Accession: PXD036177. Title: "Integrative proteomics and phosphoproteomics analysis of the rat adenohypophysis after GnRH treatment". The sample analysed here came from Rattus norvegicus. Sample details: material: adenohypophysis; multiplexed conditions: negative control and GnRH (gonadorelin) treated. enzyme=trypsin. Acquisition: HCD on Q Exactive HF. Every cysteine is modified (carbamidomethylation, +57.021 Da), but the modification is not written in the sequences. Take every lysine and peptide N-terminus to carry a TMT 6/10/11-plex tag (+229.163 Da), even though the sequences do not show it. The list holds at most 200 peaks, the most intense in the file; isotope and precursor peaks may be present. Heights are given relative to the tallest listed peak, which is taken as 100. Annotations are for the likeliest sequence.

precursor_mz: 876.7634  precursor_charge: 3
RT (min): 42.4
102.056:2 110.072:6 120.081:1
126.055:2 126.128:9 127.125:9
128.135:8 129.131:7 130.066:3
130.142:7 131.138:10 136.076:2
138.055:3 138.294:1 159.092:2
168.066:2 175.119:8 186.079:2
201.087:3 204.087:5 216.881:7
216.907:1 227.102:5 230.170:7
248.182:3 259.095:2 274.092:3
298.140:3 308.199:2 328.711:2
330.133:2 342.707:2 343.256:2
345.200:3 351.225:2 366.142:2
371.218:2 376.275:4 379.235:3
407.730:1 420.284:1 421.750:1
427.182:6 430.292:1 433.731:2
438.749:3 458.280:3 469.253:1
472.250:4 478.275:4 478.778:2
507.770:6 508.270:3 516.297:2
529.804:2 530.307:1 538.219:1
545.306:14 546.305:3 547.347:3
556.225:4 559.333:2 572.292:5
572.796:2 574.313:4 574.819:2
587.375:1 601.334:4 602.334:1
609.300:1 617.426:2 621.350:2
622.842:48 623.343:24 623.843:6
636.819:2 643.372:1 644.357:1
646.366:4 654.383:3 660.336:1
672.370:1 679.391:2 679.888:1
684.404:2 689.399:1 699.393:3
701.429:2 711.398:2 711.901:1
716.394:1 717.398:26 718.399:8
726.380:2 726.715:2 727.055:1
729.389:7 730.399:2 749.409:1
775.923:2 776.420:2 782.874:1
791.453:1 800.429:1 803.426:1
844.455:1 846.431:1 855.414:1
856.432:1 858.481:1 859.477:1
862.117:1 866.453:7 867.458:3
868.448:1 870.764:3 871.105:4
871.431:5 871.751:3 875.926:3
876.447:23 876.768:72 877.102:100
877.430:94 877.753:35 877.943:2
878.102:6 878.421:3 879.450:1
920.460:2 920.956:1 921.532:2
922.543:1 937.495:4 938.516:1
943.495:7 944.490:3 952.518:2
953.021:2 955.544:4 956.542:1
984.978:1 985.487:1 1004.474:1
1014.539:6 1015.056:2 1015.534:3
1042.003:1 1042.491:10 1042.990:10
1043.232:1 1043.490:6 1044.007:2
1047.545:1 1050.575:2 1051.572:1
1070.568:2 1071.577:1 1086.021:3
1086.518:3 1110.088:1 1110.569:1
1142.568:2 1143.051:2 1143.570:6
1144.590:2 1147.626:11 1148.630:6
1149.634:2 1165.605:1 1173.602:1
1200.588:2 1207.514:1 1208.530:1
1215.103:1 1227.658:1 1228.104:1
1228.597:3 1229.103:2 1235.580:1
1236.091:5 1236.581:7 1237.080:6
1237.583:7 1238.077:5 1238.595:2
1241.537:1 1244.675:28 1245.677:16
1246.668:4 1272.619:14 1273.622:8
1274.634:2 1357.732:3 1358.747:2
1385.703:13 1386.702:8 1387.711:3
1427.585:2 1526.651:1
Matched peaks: {"877.102": "parent+++ iso1", "877.430": "parent+++ iso2", "876.768": "parent+++", "545.306": "y5", "1042.491": "b12++", "1042.990": "b12++ iso1", "131.138": "tag reporter", "126.128": "tag reporter", "127.125": "tag reporter", "128.135": "tag reporter", "175.119": "y1", "230.170": "whole tag", "130.142": "tag reporter", "129.131": "tag reporter", "1043.490": "b12++ iso2", "871.105": "parent-H2O+++ iso1", "546.305": "y5 iso1", "870.764": "parent-H2O+++", "1086.021": "b13++", "458.280": "b2", "345.200": "b1", "1086.518": "b13++ iso1", "775.923": "b8++", "102.056": "imm E", "776.420": "b8++ iso1", "159.092": "imm W", "920.460": "b10++", "1142.568": "y16++", "711.398": "b7++", "621.350": "b3", "136.076": "imm Y", "430.292": "a2", "985.487": "b11++ iso1", "782.874": "y11++", "920.956": "b10++ iso1", "711.901": "b7++ iso1", "660.336": "y6", "1207.514": "y10", "984.978": "b11++", "1004.474": "y14++", "749.409": "b4"}
Top candidate: DLYQEWKECEEDSPVSR
Certainty: probable, 90%
Formula: C108[13C]8H176N26[15N]2O39S | Calculated mass: 2627.2579 Da | Share of listed intensity explained: 40% | Bond coverage: 12 of 16 | From protein: Kinesin family member 13B (Kif13b, A0ABK0LK29) | Residues the ladder does not order: E5-W6, C9-E10, P14-S16